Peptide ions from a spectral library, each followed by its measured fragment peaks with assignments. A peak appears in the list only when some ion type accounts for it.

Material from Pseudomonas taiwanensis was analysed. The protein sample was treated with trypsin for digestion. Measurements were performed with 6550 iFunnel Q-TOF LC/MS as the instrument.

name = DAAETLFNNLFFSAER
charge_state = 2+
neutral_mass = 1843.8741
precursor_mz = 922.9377
m/z (Th)	Int.	Ion
86.0958	45.4	L/I immonium
159.0751	16.3	a2
175.1192	53.3	y1
201.0856	22.9	internal-AE
258.1074	55.8	b3
284.1245	18.5	internal-AET-H2O
302.1325	18.2	internal-AET
304.1598	18.7	y2
359.1551	17.4	a4
375.1989	52.2	y3
387.1502	37.5	b4
462.2313	80.5	y4
470.1924	26.9	b5-H2O
488.1980	32.0	b5
583.2700	58.9	b6-H2O
601.2829	38.0	b6
609.2982	91.3	y5
748.3502	47.1	b7
756.3687	56.6	y6
869.4609	21.3	y7
914.4362	26.5	prec-NH3^2
983.4963	23.4	y8
1089.5166	19.4	b10
1097.5389	54.8	y9
1244.6085	100.0	y10
1357.6931	29.6	y11
1358.6979	43.6	y11 isotope
1458.7347	25.5	y12
Assignment confidence: 0.99

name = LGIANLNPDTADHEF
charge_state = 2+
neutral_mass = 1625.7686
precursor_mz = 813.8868
m/z (Th)	Int.	Ion
86.0953	100.0	L/I immonium
120.0807	11.0	F immonium
157.1331	55.3	internal-IA-CO
171.1136	12.3	b2
185.1304	20.2	internal-IA
242.1489	21.9	internal-GIA
284.1978	44.9	b3
299.1694	25.5	internal-IAN
327.2390	16.3	a4
355.2336	21.8	b4
432.1866	17.4	y3
452.2493	30.0	b5-NH3
469.2791	18.6	b5
565.3330	43.3	b6-NH3
582.3607	12.3	b6
666.8258	13.4	b13^2
679.3842	22.7	b7-NH3
696.4061	18.1	b7
731.3500	12.4	b14^2
805.3840	26.6	prec-NH3^2
834.3222	19.0	y7
931.3807	73.1	y8
1045.4275	46.9	y9
1272.5540	17.9	y11
1343.5916	15.7	y12
Assignment confidence: 0.99